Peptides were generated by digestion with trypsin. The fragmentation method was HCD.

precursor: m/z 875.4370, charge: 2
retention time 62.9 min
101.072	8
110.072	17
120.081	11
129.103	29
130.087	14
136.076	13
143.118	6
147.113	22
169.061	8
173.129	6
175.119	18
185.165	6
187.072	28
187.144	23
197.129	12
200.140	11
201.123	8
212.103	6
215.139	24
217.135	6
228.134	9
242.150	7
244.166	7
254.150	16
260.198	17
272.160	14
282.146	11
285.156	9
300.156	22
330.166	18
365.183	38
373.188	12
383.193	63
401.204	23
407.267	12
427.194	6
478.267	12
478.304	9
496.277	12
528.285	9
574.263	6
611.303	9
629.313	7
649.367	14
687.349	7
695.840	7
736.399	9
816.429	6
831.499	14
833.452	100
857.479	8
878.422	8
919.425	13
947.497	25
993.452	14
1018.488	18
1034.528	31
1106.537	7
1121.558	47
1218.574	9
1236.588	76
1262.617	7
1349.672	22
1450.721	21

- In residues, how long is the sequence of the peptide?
  Number of residues: 17.

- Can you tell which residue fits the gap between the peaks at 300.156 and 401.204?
  The spacing of 101.048 matches threonine (T), whose residue mass is 101.048.

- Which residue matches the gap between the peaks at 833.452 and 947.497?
  The difference is 114.045, which corresponds to asparagine (N), residue mass 114.043.

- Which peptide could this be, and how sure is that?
  EGITLN(deam)SSNPSGNAFLK [0.99]

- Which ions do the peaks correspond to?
  120.081: Imm-F, 129.103: y1-18, 130.087: y1-17, 147.113: y1, 169.061: b2-18, 187.072: b2, 187.144: IT-28 internal, 197.129: IT-18 internal, 212.103: NP internal, 215.139: IT internal, 260.198: y2, 272.160: a3, 282.146: b3-18, 300.156: b3, 330.166: TLN(deam) internal, 383.193: b4-18, 401.204: b4, 407.267: y3, 427.194: PSGNA internal, 478.304: y4, 496.277: b5-18, 574.263: PSGNAF internal, 611.303: b6-18, 629.313: b6, 649.367: y6, 736.399: y7, 816.429: y8-17, 833.452: y8, 947.497: y9, 1034.528: y10, 1121.558: y11, 1218.574: y12-18, 1236.588: y12, 1349.672: y13, 1450.721: y14